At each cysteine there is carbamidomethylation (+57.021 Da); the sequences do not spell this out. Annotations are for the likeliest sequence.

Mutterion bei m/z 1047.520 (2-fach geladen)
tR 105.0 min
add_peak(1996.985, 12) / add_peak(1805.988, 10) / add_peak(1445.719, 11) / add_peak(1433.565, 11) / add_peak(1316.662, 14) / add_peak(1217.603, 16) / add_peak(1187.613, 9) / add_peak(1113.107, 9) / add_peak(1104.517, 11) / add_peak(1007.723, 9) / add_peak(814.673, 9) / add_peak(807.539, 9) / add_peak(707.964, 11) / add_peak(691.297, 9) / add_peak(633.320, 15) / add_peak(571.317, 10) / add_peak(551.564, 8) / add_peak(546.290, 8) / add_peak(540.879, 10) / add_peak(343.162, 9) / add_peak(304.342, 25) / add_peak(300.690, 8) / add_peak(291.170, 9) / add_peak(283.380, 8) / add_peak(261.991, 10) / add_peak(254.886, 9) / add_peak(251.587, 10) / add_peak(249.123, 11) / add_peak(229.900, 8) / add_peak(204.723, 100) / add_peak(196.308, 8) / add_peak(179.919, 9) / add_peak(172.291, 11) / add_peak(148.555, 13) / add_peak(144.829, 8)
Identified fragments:
546.29,y(5)
633.32,y(6) +S
1104.52,y(10)
1217.60,y(11) +I
1316.66,y(12) +V
1445.72,y(13) +E
249.12,b(2) +FT
Assignment: FTTDLAEVIQDVESNADVK, 90%
Modifications: none
Formula: C90H144N22O35
Backbone bonds with an ion: 7 of 18
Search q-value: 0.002
Neutral mass: 2093.025 Da
Order not shown by the fragments: F1-T2, T3-A6, Q10-E13, N15-K19

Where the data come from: Proteolytic enzyme: trypsin. Acquisition was done on Q Exactive.